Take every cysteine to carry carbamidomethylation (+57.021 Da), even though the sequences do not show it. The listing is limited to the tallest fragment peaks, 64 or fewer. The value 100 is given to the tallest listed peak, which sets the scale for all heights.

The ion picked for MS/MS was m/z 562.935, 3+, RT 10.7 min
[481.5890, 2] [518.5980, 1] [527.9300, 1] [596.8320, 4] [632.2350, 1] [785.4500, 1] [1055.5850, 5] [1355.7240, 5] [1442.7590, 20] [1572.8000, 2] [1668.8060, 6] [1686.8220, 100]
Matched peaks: 481.5890 y12 3+, 596.8320 y10 2+, 632.2350 b5, 785.4500 y7, 1055.5850 y9, 1355.7240 y11, 1442.7590 y12, 1686.8220 precursor
Putative IDs:
- DESYHNRPAIETVR - probable, 90%
PTMs: none | Chemical formula: C71H111N23O25 | Calculated monoisotopic mass: 1685.8121 Da | Bonds covered: 5 of 13 | Observed mass: 1685.783 Da | Residues the ladder does not order: D1-E2, N6-R7, P8-R14

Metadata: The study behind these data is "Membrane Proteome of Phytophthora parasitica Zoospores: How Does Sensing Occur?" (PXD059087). The sample analysed here came from Phytophthora nicotianae. Sample conditions: material: zoospore cell body membrane fraction; time: zoospore stage; medium: V8 liquid medium, then 2% water agar for 7 days, zoospores released in water; extract: membrane-enriched (Mem-PER), SDS-PAGE gel band in-gel tryptic digest. Peptides were generated by digestion with trypsin. The data come from timsTOF Pro.